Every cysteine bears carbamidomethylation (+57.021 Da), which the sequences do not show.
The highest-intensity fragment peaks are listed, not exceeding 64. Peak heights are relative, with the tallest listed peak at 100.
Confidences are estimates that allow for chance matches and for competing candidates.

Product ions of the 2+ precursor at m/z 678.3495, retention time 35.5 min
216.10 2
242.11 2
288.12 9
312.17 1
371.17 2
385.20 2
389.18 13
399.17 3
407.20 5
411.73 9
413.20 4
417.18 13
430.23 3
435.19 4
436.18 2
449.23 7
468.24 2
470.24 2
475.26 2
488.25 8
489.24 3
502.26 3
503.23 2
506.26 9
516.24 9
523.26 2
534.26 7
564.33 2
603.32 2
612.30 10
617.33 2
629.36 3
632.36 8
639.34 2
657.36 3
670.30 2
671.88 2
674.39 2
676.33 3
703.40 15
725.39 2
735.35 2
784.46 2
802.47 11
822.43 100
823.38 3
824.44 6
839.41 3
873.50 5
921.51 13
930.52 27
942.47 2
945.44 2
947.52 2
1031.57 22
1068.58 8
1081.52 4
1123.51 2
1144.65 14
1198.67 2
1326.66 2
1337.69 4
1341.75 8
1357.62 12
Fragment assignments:
y5	449.23
y6	612.30
y7	725.39
y8	822.43
y8^2	411.73
y9	921.51
y10	1068.58
b3	288.12
b4	435.19
b5	534.26
b4-18	417.18
b5-18	516.24
a4	407.20
a5	506.26
Assignment: EGTFVPLYGASSK (prob. 0.99)
Modifications: none; Precursor error: +5.6 ppm; Matched intensity: 46%; Bond coverage: 6 of 12; Organism: Flavobacterium johnsoniae; Stretches of unproven order: E1-T3, G9-K13

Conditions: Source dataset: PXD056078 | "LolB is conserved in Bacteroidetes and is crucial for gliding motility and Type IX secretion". Organism(s): Flavobacterium johnsoniae. Proteolytic enzyme: trypsin. Recorded on timsTOF Pro.